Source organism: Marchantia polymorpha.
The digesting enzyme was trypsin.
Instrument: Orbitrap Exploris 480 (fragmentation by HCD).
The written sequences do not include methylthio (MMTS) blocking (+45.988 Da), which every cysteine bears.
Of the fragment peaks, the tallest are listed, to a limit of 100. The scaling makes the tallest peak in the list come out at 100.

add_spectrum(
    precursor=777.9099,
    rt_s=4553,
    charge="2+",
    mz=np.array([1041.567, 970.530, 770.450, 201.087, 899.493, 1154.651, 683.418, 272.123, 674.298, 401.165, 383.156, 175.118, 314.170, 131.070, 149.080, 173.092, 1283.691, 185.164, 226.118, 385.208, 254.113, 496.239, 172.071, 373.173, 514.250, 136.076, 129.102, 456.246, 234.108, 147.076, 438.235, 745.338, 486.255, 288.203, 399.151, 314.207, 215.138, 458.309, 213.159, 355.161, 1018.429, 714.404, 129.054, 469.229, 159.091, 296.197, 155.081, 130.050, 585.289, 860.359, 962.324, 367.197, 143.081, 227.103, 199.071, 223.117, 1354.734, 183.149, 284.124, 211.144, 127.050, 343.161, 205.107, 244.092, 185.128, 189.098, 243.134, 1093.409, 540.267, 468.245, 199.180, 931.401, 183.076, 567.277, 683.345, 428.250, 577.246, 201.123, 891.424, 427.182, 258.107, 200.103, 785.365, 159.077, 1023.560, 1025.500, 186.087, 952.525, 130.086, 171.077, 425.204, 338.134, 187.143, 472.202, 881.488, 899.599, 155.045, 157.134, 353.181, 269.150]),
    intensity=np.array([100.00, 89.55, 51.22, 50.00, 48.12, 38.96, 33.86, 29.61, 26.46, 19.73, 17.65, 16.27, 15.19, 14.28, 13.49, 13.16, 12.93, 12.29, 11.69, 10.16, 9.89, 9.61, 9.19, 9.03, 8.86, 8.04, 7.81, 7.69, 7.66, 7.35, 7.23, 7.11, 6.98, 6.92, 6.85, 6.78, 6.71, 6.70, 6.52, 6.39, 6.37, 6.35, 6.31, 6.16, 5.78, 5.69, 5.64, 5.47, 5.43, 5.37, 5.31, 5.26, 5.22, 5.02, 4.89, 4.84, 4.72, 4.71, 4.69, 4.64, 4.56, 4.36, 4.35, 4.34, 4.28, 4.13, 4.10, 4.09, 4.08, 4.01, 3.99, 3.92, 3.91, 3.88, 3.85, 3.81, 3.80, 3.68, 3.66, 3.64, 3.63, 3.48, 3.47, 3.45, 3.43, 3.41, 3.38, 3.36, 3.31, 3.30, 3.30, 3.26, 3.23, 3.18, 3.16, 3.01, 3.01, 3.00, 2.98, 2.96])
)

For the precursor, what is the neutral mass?
Subtract 1.00728 from the m/z and multiply the result by 2: 1553.805 Da.

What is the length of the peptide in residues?
The peptide is 15 residues long.

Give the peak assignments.
mz,ion
175.118,y1
288.203,y2
458.309,y4
683.418,y6
770.450,y7
899.493,y8
970.530,y9
1041.567,y10
1154.651,y11
1283.691,y12
1354.734,y13
201.087,b2
272.123,b3
401.165,b4
514.250,b5
585.289,b6
785.365,b8
881.488,y8-H2O
952.525,y9-H2O
1023.560,y10-H2O
183.076,b2-H2O
254.113,b3-H2O
383.156,b4-H2O
496.239,b5-H2O
567.277,b6-H2O
173.092,a2
373.173,a4
486.255,a5
143.081,internal AA
157.134,internal LA-CO
185.128,internal LA
186.087,internal QG
215.138,internal EL-CO
226.118,internal PQ
243.134,internal EL
314.170,internal AEL
385.208,internal AAEL

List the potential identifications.
1. EAAELAAESPQGILR (prob. 99%)

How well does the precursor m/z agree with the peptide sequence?
Calculated m/z 777.9097 implies an error of +0.2 ppm.

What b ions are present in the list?
b2, b3, b4, b5, b6 and b8.